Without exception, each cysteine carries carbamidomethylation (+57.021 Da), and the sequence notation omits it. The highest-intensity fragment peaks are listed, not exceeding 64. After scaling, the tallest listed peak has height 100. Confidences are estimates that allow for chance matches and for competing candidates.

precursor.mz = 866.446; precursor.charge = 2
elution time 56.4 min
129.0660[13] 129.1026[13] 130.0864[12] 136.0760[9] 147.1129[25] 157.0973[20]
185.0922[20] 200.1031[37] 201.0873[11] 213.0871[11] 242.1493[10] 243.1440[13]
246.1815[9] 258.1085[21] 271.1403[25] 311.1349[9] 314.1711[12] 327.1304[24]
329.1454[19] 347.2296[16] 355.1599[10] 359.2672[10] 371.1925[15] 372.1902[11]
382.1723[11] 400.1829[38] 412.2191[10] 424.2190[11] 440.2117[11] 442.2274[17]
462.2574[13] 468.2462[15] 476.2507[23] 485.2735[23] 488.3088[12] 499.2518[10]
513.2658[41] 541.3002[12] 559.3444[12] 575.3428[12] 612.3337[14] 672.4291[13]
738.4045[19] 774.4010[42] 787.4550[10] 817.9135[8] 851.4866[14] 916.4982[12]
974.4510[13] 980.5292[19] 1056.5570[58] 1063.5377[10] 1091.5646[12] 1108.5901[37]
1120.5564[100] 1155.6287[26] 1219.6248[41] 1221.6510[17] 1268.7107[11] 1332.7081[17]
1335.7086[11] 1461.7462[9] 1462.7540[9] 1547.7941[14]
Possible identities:
#1 AAGAELVGM(+15.99)EDLAELVK (prob. 0.99)
Modified residues: oxidation on M9
Chemical formula: C74H126N18O27S
Calculated mass: 1730.8761 Da
Share of listed intensity explained: 58%
Bond coverage: 14 of 16
Protein: Large ribosomal subunit protein uL1 (rplA, Q7N9A7)
Protein positions: 89-105
Protein's organism: Photorhabdus laumondii
Measured neutral mass: 1730.877 Da
Order taken from the database: A1-G3
Fragment assignments:
129.1026	y1-H2O
130.0864	y1-NH3
147.1129	y1
200.1031	b3
243.1440	a4
246.1815	y2
258.1085	internal GAE
271.1403	b4
314.1711	internal AEL
329.1454	internal AGAE
359.2672	y3
371.1925	internal GAEL
372.1902	a5
382.1723	b5-H2O
400.1829	b5
485.2735	a6
488.3088	y4
513.2658	b6
559.3444	y5
612.3337	b7
672.4291	y6
787.4550	y7
916.4982	y8
1056.5570	y10-CH4SO
1063.5377	y9
1120.5564	y10
1155.6287	y11-CH4SO
1219.6248	y11
1268.7107	y12-CH4SO
1332.7081	y12
1461.7462	y13
1462.7540	y13 13C

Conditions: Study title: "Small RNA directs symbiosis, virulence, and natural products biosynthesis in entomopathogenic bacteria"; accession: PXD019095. Source species: Photorhabdus laumondii. Protease for the digest: trypsin. Spectra were acquired on Q Exactive.